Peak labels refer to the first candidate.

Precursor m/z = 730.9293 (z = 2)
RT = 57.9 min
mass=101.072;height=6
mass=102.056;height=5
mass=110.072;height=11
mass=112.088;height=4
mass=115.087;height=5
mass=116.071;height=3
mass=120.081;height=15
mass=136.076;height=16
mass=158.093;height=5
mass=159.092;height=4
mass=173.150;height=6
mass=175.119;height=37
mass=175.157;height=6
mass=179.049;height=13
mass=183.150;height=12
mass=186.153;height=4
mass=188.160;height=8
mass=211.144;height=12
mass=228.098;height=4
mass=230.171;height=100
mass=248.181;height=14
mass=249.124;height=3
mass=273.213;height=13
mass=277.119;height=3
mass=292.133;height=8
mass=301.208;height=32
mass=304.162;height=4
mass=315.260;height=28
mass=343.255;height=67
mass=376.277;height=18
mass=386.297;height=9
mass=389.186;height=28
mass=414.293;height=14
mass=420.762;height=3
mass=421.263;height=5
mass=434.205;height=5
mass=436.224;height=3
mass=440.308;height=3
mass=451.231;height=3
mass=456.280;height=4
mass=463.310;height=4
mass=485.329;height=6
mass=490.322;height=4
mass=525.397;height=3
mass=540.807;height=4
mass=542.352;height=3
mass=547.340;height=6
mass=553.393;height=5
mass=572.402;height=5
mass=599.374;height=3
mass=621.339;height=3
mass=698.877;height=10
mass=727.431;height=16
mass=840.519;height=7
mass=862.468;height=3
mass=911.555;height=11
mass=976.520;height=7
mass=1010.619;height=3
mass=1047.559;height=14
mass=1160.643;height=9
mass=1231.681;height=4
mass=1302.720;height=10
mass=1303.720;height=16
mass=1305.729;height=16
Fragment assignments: 230.171 -> whole tag | 175.119 -> y1 | 301.208 -> b1 | 727.431 -> b6 | 120.081 -> imm. F | 1047.559 -> y10 | 414.293 -> b2 | 273.213 -> a1 | 911.555 -> b8 | 1160.643 -> y11 | 386.297 -> a2 | 976.520 -> y9 | 840.519 -> b7 | 485.329 -> b3 | 101.072 -> imm. Q | 158.093 -> y1-NH3 | 434.205 -> y3-NH3 | 102.056 -> imm. E | 112.088 -> imm. R-NH3 | 304.162 -> y2 | 542.352 -> b4 | 621.339 -> y5 | 599.374 -> b5 | 1010.619 -> b9 | 451.231 -> y3
Best hit: [TMT6plex]-AIAGGQIAVFER
Reliability: almost certain
PTMs: a TMT 6/10/11-plex tag on the N-terminus | Theoretical neutral mass: 1459.8350 Da | Mass error: +6.2 ppm | Explained intensity: 47% | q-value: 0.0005 | Protein: Coronin (CORO7, I3JCE2) | Organism: Oreochromis niloticus

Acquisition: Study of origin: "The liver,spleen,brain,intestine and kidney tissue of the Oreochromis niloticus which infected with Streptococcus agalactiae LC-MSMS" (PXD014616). The sample was taken from Oreochromis niloticus niloticus. Experimental condition: fraction: 5. Digestion of the proteins employed trypsin. The fragmentation method was HCD, and the measurements were made on Q Exactive.